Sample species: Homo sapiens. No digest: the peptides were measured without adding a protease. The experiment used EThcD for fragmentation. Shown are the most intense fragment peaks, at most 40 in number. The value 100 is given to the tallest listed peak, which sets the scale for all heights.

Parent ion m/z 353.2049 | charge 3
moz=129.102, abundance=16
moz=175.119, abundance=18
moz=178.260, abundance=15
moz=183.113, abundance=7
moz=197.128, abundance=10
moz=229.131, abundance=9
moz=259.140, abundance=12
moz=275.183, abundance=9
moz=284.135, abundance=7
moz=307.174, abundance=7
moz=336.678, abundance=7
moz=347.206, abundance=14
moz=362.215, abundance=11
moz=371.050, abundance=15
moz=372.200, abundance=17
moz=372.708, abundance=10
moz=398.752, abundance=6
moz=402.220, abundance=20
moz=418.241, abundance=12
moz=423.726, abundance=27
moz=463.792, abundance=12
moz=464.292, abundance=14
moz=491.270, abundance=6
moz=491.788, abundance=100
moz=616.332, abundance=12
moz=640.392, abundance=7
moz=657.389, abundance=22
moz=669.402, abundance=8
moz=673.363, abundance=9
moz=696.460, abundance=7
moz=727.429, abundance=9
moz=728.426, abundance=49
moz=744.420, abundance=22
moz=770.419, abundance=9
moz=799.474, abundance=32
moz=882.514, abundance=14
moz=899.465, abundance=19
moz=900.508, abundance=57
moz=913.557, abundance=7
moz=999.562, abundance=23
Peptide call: EALKPTAATR (very strong)
PTMs: none
Elemental formula: C45H80N14O15
Bond coverage: 6 of 9
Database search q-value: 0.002
Taxon: Homo sapiens
Labelled peaks:
moz=129.102, abundance=16, assignment=?
moz=175.119, abundance=18, assignment=y1
moz=178.260, abundance=15, assignment=?
moz=183.113, abundance=7, assignment=?
moz=197.128, abundance=10, assignment=?
moz=229.131, abundance=9, assignment=?
moz=259.140, abundance=12, assignment=y2-NH3
moz=275.183, abundance=9, assignment=?
moz=284.135, abundance=7, assignment=?
moz=307.174, abundance=7, assignment=?
moz=336.678, abundance=7, assignment=?
moz=347.206, abundance=14, assignment=y3
moz=362.215, abundance=11, assignment=?
moz=371.050, abundance=15, assignment=?
moz=372.200, abundance=17, assignment=?
moz=372.708, abundance=10, assignment=?
moz=398.752, abundance=6, assignment=?
moz=402.220, abundance=20, assignment=z4
moz=418.241, abundance=12, assignment=y4
moz=423.726, abundance=27, assignment=?
moz=463.792, abundance=12, assignment=?
moz=464.292, abundance=14, assignment=?
moz=491.270, abundance=6, assignment=?
moz=491.788, abundance=100, assignment=?
moz=616.332, abundance=12, assignment=y6
moz=640.392, abundance=7, assignment=?
moz=657.389, abundance=22, assignment=c6
moz=669.402, abundance=8, assignment=?
moz=673.363, abundance=9, assignment=?
moz=696.460, abundance=7, assignment=?
moz=727.429, abundance=9, assignment=?
moz=728.426, abundance=49, assignment=c7
moz=744.420, abundance=22, assignment=y7
moz=770.419, abundance=9, assignment=?
moz=799.474, abundance=32, assignment=c8
moz=882.514, abundance=14, assignment=?
moz=899.465, abundance=19, assignment=?
moz=900.508, abundance=57, assignment=c9
moz=913.557, abundance=7, assignment=?
moz=999.562, abundance=23, assignment=?